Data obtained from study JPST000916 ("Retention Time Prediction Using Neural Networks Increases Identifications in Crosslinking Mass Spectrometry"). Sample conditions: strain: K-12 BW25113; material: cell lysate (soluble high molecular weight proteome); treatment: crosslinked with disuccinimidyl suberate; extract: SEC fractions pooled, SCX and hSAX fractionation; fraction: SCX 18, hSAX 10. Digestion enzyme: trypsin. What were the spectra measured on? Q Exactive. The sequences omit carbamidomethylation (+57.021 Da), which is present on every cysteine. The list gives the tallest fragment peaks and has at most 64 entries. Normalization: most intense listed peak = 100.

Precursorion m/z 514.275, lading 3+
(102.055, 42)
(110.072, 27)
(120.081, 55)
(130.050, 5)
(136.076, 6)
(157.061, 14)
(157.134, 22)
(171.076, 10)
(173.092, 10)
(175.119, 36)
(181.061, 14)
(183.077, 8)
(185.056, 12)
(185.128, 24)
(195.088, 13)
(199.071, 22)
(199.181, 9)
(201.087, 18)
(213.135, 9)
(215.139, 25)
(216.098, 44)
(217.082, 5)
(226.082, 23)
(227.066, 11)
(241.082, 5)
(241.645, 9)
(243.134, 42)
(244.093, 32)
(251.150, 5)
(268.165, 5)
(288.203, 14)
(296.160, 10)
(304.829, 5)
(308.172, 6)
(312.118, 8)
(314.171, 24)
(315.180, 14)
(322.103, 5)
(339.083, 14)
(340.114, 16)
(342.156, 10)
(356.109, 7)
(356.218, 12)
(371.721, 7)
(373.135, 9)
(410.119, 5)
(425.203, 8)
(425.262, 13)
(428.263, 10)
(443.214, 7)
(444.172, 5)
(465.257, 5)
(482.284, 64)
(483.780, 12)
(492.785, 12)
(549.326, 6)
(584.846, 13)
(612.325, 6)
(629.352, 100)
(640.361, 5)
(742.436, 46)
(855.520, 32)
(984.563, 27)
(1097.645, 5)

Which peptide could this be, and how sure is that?
* NEEALELLFGHLR 99%

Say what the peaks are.
175.119 y1, 288.203 y2, 425.262 y3, 213.135 y3++, 482.284 y4, 241.645 y4++, 629.352 y5, 315.180 y5++, 742.436 y6, 371.721 y6++, 855.520 y7, 428.263 y7++, 984.563 y8, 492.785 y8++, 1097.645 y9, 549.326 y9++, 584.846 y10++, 244.093 b2, 373.135 b3, 444.172 b4, 465.257 y4-NH3, 612.325 y5-NH3, 483.780 y8-H2O++, 640.361 y11-H2O++, 226.082 b2-H2O, 227.066 b2-NH3, 356.109 b3-NH3, 216.098 a2, 157.134 int(AL-CO), 173.092 int(EA-CO), 183.077 int(EA-H2O), 185.128 int(AL), 195.088 int(GH), 201.087 int(EA), 215.139 int(LE-CO), 243.134 int(LE), 251.150 int(HL), 296.160 int(EAL-H2O), 308.172 int(GHL), 314.171 int(EAL), 342.156 int(FGH), 356.218 int(LEL), 443.214 int(EEAL), 102.055 imm(E), 110.072 imm(H), 120.081 imm(F)

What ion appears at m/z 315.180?
Peak at m/z 315.180, assigned y5++: the last 5 residues (FGHLR), charge 2+.

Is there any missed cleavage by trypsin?
No missed sites.